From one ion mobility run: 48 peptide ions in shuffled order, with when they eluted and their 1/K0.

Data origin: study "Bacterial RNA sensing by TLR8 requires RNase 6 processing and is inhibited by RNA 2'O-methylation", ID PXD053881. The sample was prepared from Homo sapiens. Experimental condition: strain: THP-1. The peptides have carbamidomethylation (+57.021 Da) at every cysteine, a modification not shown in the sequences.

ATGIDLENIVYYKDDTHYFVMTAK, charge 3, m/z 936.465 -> 1/K0 1.099, RT 79.0 min
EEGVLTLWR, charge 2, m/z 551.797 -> 1/K0 0.864, RT 68.8 min
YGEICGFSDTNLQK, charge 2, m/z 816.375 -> 1/K0 1.029, RT 49.6 min
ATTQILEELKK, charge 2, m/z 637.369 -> 1/K0 0.958, RT 37.4 min
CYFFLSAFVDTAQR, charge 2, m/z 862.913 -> 1/K0 1.095, RT 88.1 min
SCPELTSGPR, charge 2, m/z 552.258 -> 1/K0 0.860, RT 13.6 min
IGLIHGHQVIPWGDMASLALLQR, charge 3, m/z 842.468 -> 1/K0 0.997, RT 84.3 min
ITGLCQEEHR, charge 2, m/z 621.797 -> 1/K0 0.928, RT 9.7 min
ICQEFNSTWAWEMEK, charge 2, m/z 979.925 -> 1/K0 1.136, RT 72.7 min
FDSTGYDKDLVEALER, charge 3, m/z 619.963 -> 1/K0 0.837, RT 70.9 min
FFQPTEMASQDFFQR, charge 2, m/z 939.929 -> 1/K0 1.145, RT 74.8 min
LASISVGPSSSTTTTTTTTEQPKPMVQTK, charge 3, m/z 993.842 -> 1/K0 1.138, RT 44.1 min
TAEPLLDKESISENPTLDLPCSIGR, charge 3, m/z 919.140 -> 1/K0 0.995, RT 73.6 min
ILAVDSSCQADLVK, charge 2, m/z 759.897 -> 1/K0 1.047, RT 47.1 min
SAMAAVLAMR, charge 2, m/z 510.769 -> 1/K0 0.823, RT 54.2 min
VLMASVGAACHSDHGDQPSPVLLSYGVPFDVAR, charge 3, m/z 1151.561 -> 1/K0 1.253, RT 79.1 min
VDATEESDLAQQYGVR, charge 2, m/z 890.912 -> 1/K0 1.074, RT 51.8 min
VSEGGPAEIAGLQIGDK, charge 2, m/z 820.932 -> 1/K0 1.056, RT 59.9 min
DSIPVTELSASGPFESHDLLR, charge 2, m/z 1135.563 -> 1/K0 1.288, RT 76.4 min
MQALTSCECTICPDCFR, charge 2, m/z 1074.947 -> 1/K0 1.174, RT 60.8 min
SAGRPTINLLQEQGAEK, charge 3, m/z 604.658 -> 1/K0 0.819, RT 37.1 min
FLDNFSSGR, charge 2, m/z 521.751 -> 1/K0 0.851, RT 38.3 min
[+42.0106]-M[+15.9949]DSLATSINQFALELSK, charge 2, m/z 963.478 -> 1/K0 1.228, RT 93.9 min
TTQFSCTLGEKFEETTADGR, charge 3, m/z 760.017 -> 1/K0 0.946, RT 53.6 min
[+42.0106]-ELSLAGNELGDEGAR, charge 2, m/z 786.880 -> 1/K0 1.019, RT 65.0 min
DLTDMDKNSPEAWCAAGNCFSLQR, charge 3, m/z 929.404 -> 1/K0 0.987, RT 73.3 min
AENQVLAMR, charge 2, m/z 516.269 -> 1/K0 0.851, RT 23.3 min
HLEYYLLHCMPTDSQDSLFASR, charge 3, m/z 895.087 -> 1/K0 0.986, RT 74.1 min
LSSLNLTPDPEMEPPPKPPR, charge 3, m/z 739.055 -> 1/K0 0.888, RT 58.9 min
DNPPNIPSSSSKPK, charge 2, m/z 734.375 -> 1/K0 1.013, RT 11.3 min
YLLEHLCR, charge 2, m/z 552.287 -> 1/K0 0.900, RT 33.5 min
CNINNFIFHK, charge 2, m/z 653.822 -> 1/K0 0.959, RT 47.2 min
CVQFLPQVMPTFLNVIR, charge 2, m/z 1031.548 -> 1/K0 1.195, RT 92.4 min
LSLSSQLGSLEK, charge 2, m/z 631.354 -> 1/K0 0.992, RT 53.9 min
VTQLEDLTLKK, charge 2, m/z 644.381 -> 1/K0 0.975, RT 36.0 min
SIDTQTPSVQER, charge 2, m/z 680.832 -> 1/K0 0.962, RT 20.0 min
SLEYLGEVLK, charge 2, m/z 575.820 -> 1/K0 0.901, RT 67.9 min
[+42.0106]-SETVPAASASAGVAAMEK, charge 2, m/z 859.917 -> 1/K0 1.206, RT 59.1 min
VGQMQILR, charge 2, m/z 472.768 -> 1/K0 0.806, RT 30.4 min
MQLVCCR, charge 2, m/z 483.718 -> 1/K0 0.822, RT 18.9 min
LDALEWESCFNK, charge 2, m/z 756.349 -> 1/K0 1.000, RT 72.0 min
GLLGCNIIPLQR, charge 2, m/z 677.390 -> 1/K0 0.963, RT 72.7 min
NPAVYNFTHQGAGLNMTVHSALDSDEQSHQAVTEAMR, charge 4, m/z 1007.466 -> 1/K0 1.095, RT 66.5 min
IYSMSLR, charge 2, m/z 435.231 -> 1/K0 0.810, RT 32.2 min
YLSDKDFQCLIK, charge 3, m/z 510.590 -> 1/K0 0.774, RT 59.2 min
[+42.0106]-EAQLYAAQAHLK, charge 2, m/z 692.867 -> 1/K0 1.023, RT 36.6 min
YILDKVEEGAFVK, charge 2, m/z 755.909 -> 1/K0 1.067, RT 59.6 min
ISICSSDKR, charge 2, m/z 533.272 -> 1/K0 0.892, RT 7.8 min